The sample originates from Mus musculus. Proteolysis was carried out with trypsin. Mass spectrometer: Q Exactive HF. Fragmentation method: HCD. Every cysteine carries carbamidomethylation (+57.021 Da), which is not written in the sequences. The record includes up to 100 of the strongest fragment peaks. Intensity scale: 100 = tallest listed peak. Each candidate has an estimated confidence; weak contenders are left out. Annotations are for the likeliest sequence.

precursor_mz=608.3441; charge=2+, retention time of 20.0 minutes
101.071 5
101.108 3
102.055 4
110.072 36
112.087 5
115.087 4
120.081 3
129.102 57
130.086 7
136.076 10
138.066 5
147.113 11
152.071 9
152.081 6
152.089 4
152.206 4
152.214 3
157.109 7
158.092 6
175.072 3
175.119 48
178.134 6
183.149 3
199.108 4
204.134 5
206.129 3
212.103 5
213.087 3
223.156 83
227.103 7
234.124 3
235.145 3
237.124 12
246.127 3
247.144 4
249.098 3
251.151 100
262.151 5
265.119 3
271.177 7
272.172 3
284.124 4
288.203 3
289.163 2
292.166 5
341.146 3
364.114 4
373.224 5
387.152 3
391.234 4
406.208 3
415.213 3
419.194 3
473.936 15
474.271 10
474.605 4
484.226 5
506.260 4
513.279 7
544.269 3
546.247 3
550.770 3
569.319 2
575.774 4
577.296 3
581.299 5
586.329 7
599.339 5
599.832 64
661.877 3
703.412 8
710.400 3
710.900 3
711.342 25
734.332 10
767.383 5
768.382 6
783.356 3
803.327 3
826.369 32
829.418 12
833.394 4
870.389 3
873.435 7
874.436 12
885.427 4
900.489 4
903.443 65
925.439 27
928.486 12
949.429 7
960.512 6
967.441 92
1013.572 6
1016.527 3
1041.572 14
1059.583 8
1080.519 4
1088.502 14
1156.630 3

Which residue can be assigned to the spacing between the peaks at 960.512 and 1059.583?
Gap 99.071: valine (V), residue mass 99.068.

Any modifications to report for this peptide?
Modifications to report: none.

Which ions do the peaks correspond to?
{"599.83": "precursor-NH3++", "175.12": "y1+", "1041.57": "b9+", "829.42": "b7+", "928.49": "b8+", "1059.58": "y9+", "703.41": "y6+", "271.18": "y2-NH3+", "513.28": "b4+", "157.11": "y1-H2O+", "960.51": "y8+", "158.09": "y1-NH3+", "1013.57": "a9+", "101.07": "imm. Q", "599.34": "precursor-H2O++", "112.09": "imm. R-NH3", "102.06": "imm. E", "900.49": "a8+", "406.21": "b7-H2O++", "288.20": "y2+", "415.21": "b7++"}

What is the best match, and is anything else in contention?
RVQESTQVLR 99%

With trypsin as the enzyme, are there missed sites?
Uncut after R1; total 1.